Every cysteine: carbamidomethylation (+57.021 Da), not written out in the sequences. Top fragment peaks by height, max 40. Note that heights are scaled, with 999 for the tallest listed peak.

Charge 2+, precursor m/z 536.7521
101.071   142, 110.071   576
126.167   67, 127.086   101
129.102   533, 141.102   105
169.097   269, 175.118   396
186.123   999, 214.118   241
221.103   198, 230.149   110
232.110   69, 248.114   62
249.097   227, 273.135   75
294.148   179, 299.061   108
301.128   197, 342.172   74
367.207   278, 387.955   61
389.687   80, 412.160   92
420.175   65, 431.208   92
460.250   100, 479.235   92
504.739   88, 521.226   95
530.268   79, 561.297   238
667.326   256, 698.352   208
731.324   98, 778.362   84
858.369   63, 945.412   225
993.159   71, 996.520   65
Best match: NVQHYHM(+15.99)K, 0.99
Formula: C46H69N15O13S | Monoisotopic mass: 1071.4920 Da | Share of listed intensity explained: 52% | Organism: Homo sapiens | Residues whose order the peaks leave open: N1-V2, M7-K8
Fragment assignments: 101.071 is imm(Q), 110.071 is imm(H), 129.102 is y1-H2O, 186.123 is a2, 214.118 is b2, 230.149 is y2-CH4SO, 294.148 is y2, 342.172 is b3, 367.207 is y3-CH4SO, 431.208 is y3, 479.235 is b4, 530.268 is y4-CH4SO, 667.326 is y5-CH4SO, 731.324 is y5
Probable second peptide in the scan: KSCHTAVDR (2+), giving 175.118 is y1, 460.250 is y4, 561.297 is y5, 698.352 is y6, 945.412 is y8

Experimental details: Species in the dataset: Mycobacterium tuberculosis and Homo sapiens. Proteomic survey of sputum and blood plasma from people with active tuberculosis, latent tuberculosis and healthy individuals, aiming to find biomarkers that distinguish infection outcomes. Sample conditions: extract: FASP tryptic digest. The proteins underwent trypsin digestion. Acquisition: HCD on Q Exactive.